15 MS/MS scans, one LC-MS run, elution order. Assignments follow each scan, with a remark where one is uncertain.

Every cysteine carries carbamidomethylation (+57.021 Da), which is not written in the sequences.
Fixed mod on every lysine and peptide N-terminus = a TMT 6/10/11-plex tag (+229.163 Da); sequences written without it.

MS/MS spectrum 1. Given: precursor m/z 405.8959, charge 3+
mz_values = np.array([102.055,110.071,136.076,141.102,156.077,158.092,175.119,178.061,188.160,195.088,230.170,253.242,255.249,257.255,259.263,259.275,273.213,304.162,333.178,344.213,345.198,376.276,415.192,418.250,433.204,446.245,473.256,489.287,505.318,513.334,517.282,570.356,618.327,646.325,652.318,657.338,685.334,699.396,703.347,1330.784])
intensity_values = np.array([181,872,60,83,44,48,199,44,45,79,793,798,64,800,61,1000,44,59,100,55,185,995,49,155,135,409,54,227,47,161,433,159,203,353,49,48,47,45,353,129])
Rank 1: DTAEGHK
Probability: 0.95
Elemental formula: C46[13C]8H88N12[15N]2O17
Order taken from the database: none
Explained peaks:
y1	376.28
immonium H	110.07
cleaved tag	230.17
b3	517.28
b2	446.25
b5	703.35
b4	646.33
a3	489.29
a4	618.33
b1	345.20
immonium E	102.06
y2	513.33
y3	570.36
a2	418.25
int. GH	195.09
b5-H2O	685.33
y4	699.40

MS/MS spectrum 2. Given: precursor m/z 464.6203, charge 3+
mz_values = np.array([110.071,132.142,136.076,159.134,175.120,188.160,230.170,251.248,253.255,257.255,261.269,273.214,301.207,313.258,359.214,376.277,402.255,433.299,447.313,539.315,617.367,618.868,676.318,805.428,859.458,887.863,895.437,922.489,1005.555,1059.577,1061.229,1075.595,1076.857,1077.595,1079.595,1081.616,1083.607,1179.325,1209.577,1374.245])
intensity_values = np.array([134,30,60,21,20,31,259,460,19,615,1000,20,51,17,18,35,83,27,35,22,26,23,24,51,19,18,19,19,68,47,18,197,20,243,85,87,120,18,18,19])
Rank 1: unknown

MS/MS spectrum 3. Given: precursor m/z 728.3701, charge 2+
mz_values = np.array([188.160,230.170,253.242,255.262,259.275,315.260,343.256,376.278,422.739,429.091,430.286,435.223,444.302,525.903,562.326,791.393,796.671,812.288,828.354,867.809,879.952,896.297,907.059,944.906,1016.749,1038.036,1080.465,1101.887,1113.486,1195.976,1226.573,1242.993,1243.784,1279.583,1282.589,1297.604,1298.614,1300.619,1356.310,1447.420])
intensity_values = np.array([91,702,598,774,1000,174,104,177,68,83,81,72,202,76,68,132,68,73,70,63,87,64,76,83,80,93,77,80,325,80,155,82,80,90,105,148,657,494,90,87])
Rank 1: LSCSNCEK
Probability: 0.50
Explained peaks:
cleaved tag	230.17
y7	1113.49
y1	376.28
a1	315.26
b5	791.39
b1	343.26
b2	430.29
b7	1080.47
a3	562.33

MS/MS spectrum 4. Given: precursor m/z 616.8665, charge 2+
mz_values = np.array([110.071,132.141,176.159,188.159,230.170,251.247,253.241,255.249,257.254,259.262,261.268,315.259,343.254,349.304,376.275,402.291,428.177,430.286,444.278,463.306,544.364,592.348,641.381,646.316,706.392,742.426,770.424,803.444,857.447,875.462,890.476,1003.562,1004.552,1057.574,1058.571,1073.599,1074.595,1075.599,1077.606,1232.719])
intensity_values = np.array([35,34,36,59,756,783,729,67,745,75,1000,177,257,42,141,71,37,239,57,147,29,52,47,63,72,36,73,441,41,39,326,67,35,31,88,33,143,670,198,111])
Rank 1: LSPNESK
Probability: 0.95
Elemental formula: C48[13C]8H95N11[15N]2O17
Order taken from the database: none
Explained peaks:
cleaved tag	230.17
y5	803.44
y6	890.48
b1	343.25
b2	430.29
a1	315.26
y2	463.31
y1	376.28
p	1232.72
b5	770.42
y4	706.39
a2	402.29
y3	592.35
b4	641.38
b6	857.45
int. SPNE	428.18
a5	742.43

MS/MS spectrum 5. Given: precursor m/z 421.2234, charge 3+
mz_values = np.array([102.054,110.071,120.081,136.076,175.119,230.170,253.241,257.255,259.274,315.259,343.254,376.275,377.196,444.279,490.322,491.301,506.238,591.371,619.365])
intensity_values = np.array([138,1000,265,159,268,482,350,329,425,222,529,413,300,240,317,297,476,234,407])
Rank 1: IFEHEMAR
Probability: 0.90
Elemental formula: C53[13C]4H89N14[15N]O15S
Order taken from the database: M6-A7
Explained peaks:
immonium H	110.07
b1	343.25
cleaved tag	230.17
y4	506.24
b3	619.37
b2	490.32
y3	377.20
y1	175.12
immonium F	120.08
a3	591.37
a1	315.26
immonium E	102.05

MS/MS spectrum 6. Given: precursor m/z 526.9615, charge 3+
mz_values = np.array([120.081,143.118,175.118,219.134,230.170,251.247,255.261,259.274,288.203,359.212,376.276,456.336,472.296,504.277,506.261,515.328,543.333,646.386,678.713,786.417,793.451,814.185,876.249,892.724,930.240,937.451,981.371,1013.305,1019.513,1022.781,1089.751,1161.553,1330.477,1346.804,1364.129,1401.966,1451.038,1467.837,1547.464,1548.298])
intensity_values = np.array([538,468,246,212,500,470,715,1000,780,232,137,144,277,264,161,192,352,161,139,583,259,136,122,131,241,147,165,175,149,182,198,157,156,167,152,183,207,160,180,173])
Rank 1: unassigned

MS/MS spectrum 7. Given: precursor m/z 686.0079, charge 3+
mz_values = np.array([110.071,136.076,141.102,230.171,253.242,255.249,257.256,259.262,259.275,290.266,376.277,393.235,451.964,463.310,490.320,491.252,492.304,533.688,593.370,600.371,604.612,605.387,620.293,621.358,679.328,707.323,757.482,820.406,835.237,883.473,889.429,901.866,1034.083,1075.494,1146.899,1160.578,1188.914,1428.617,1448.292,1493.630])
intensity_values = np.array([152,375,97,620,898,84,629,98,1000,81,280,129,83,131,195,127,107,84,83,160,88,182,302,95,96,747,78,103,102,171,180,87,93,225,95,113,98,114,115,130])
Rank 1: no confident match

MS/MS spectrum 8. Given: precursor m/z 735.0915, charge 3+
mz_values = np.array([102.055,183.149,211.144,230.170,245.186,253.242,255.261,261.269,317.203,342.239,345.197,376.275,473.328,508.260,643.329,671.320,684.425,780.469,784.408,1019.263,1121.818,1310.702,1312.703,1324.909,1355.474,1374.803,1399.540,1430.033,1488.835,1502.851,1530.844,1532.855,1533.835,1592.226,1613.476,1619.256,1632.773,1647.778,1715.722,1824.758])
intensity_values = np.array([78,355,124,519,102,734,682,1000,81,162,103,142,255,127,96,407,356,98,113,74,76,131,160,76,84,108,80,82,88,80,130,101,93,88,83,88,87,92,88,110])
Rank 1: unidentified

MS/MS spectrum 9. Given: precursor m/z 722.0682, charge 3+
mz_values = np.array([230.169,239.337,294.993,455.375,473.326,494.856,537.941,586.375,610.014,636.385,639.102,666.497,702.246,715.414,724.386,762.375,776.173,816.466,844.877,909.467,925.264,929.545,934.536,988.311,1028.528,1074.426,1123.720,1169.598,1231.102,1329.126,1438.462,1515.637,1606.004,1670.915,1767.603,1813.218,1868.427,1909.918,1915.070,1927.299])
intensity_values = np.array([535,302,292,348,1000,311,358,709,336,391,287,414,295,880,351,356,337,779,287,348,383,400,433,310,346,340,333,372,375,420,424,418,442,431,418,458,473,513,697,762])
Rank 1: GVTVETITPGDGATYPK
Probability: 0.90
Elemental formula: C91[13C]8H160N20[15N]2O31
Order taken from the database: G1-V4, T8-T14, P16-K17
Explained peaks:
y2	473.33
b5	715.41
b6	816.47
b4	586.38
cleaved tag	230.17
b7	929.55
y3	636.39

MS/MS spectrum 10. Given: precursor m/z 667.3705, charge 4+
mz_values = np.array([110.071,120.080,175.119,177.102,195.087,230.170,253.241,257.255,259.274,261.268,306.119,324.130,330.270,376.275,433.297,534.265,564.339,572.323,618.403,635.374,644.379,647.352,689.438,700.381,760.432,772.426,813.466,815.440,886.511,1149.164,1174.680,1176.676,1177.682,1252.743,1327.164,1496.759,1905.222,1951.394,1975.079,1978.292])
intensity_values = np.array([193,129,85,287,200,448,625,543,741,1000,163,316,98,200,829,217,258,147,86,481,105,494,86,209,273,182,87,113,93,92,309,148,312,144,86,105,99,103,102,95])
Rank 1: no reliable match

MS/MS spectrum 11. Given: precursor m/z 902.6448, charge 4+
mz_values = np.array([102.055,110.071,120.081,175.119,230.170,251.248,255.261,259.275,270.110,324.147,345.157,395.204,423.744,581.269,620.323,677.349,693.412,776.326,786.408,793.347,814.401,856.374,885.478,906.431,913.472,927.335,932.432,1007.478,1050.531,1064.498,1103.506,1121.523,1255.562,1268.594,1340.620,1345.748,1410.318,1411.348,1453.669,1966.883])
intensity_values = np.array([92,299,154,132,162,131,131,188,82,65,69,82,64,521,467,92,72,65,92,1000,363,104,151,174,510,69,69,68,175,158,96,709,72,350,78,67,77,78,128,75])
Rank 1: no reliable match

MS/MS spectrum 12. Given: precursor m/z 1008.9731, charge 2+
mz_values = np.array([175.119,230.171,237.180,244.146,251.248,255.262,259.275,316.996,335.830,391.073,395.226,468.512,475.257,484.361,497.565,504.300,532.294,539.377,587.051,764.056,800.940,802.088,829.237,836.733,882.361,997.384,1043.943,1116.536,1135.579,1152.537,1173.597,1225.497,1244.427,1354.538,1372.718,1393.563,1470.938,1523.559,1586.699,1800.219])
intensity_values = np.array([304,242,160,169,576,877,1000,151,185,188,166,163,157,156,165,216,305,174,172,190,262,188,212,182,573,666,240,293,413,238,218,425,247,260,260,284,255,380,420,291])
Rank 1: SNTLFIDDVECMGMR
Probability: 0.90
Elemental formula: C81[13C]4H138N21[15N]O28S3
Order taken from the database: S1-N2, L4-F5, I6-D7, V9-M14
Explained peaks:
y8	997.38
y7	882.36
y10	1225.50
y13	1586.70
b8	1135.58
b3	532.29
y1	175.12
cleaved tag	230.17
a3	504.30

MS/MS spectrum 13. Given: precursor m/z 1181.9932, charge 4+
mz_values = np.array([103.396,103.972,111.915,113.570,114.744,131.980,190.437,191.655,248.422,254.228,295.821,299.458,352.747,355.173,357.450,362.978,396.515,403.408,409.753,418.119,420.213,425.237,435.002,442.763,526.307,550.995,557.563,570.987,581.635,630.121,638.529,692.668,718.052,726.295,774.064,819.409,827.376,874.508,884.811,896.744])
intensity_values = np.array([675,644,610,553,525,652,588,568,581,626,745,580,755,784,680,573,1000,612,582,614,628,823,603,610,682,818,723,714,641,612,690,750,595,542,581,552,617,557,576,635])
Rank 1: unidentified

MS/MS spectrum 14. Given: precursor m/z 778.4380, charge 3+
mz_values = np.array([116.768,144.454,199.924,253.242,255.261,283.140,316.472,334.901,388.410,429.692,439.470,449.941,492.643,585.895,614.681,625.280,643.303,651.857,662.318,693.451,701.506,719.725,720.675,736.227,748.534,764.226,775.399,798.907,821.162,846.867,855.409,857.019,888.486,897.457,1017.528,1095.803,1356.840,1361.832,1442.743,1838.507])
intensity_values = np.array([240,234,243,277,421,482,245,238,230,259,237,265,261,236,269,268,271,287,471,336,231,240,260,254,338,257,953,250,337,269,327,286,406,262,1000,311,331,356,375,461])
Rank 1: SESELLELPGQIDFGLK
Probability: 0.80
Explained peaks:
b7	1017.53
b5	775.40
int. PGQ	283.14
b4	662.32
b6	888.49
y4	693.45

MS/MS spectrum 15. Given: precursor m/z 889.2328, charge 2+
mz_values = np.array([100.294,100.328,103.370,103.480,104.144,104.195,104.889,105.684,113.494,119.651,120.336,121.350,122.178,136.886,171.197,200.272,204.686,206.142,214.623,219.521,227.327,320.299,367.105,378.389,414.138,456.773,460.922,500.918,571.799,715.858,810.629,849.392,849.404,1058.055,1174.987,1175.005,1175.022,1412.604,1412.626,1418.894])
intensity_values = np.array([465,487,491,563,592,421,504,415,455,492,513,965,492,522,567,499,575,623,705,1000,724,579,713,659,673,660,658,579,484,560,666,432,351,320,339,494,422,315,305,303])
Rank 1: unassigned

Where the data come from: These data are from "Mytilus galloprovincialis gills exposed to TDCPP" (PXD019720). organism=Mytilus galloprovincialis. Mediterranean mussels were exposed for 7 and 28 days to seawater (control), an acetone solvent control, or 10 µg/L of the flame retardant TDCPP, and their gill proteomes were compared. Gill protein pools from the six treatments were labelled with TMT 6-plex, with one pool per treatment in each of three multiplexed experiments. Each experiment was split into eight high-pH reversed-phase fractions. Protein cleavage by trypsin. Instrument of acquisition: LTQ Orbitrap Elite.